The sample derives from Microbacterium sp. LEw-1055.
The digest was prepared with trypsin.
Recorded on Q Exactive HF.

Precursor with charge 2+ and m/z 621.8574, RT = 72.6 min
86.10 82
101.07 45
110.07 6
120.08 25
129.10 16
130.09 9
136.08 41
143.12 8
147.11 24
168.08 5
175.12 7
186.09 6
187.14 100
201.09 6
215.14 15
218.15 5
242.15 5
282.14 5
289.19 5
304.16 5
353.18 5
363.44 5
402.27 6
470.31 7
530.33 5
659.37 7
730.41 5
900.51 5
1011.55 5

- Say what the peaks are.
  187.14,a2
86.10,immonium L/I
101.07,immonium Q
147.11,y1
129.10,y1-H2O
215.14,b2
130.09,y1-NH3
659.37,y6
201.09,int AE
402.27,y4
186.09,int QG
289.19,y3
1011.55,y10-NH3
900.51,y9
730.41,y7
530.33,y5
242.15,int LQ
218.15,y2

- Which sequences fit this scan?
  1. TLQGLAEQLAAK: 99%

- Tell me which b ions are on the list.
  b2.

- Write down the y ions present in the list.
  y1, y2, y3, y4, y5, y6, y7 and y9.

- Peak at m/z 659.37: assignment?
  The peak at m/z 659.37 belongs to y6, i.e. the last 6 residues (EQLAAK), charge 1+.

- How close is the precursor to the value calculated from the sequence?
  The calculated value is m/z 621.8563, and the resulting error is +1.8 ppm.